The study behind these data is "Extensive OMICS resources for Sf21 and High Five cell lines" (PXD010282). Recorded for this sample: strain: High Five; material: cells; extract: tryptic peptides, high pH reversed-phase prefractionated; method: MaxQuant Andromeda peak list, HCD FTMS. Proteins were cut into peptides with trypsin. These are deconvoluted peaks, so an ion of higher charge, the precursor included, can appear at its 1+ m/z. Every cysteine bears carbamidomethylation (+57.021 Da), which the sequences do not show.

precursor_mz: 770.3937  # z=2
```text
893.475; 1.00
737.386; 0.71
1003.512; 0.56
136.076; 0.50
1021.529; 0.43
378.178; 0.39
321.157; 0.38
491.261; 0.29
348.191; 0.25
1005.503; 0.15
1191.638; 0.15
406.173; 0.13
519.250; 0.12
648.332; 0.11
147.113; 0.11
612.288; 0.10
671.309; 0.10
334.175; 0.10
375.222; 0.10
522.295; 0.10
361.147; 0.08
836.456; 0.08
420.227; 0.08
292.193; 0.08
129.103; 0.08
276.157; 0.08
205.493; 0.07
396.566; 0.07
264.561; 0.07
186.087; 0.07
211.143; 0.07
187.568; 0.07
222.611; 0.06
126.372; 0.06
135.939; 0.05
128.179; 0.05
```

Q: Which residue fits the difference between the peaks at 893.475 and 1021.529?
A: A difference of 128.054 is observed; it matches glutamine (Q), residue mass 128.059.

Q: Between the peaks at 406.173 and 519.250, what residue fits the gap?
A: The residue matching the gap of 113.077 is leucine or isoleucine (L/I), residue mass 113.084.

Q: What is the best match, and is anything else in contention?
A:
1. AGGYGIQGVGGTFVEK	firm

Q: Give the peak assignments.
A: y1-H2O 129.103, imm. Y 136.076, y1 147.113, b3 186.087, y2 276.157, int. YGI 334.175, int. TFV 348.191, y3 375.222, a5 378.178, b5 406.173, a6 491.261, b6 519.250, y4 522.295, y7 737.386, y8 836.456, y9 893.475, y10-H2O 1003.512, y10 1021.529, y12 1191.638

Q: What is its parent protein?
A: Uncharacterized protein LOC113493066 (LOC113493066, A0A7E5VEI3, Trichoplusia ni), residues 163 to 178.

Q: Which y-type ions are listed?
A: y1, y2, y3, y4, y7, y8, y9, y10 and y12.

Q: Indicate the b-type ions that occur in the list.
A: b3, b5 and b6.

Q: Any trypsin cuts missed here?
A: Missed sites: 0.